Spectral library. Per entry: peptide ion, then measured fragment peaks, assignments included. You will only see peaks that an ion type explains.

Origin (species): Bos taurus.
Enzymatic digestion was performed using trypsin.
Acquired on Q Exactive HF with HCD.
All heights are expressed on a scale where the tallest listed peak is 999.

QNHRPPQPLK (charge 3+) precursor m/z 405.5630
110.072	191	imm. H
129.102	323	y1-H2O+
130.086	308	y1-NH3+
147.113	457	y1+
260.198	77	y2+
308.657	120	b5-NH3++
323.171	78	int PPQ
324.862	85	y8+++
357.249	196	y3+
363.140	87	b3-NH3+
365.690	188	b6++
399.559	80	p-H2O+++
399.887	333	p-NH3+++
418.260	99	y7++
420.715	242	b7-H2O++
421.207	999	b7-NH3++
429.722	70	b7++
469.246	77	b8-H2O++
469.735	152	b8-NH3++
479.274	75	int RPPQ
486.787	166	y8++
519.240	169	b4-NH3+
526.279	89	b9-NH3++
679.406	121	y6+
841.406	230	b7-NH3+
Reliability: almost certain, 99%

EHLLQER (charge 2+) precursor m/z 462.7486
110.071	295	imm. H
158.093	105	y1-NH3+
175.119	518	y1+
249.098	656	b2-H2O+
267.108	413	b2+
362.182	133	b3-H2O+
380.193	124	b3+
398.228	223	y6++
432.217	203	y3+
453.748	138	p-H2O++
545.304	600	y4+
658.385	999	y5+
Reliability: almost certain, 99%

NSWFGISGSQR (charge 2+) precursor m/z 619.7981
120.081	414	imm. F
158.092	172	y1-NH3+
159.092	999	imm. W
175.119	795	y1+
388.158	242	b3+
534.265	356	y5+
704.366	785	y7+
851.435	801	y8+
1037.510	176	y9+
Reliability: almost certain, 99%

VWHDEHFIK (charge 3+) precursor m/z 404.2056
110.071	265	imm. H
120.081	999	imm. F
129.102	427	y1-H2O+
130.086	184	y1-NH3+
147.113	381	y1+
159.092	249	imm. W
260.197	107	y2+
337.185	162	y5++
394.699	239	y6++
463.230	177	y7++
519.193	115	int HDEH
673.363	156	y5+
788.389	204	y6+
Reliability: almost certain, 99%

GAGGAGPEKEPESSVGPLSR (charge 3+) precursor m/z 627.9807
129.066	107	b2+
155.082	132	int GP
175.119	372	y1+
186.087	166	b3+
199.108	128	int PE-CO
227.103	222	int PE
236.648	108	y4++
243.109	172	b4+
284.125	121	int GPE
286.152	169	a5+
314.144	158	b5+
472.288	311	y4+
529.308	999	y5+
715.406	239	y7+
756.398	103	y14++
784.902	106	y15++
785.402	147	y15++ isotope
802.440	473	y8+
854.399	269	b10+
877.439	168	y18++
931.488	108	y9+
1028.534	678	y10+
1157.572	184	y11+
Reliability: almost certain, 99%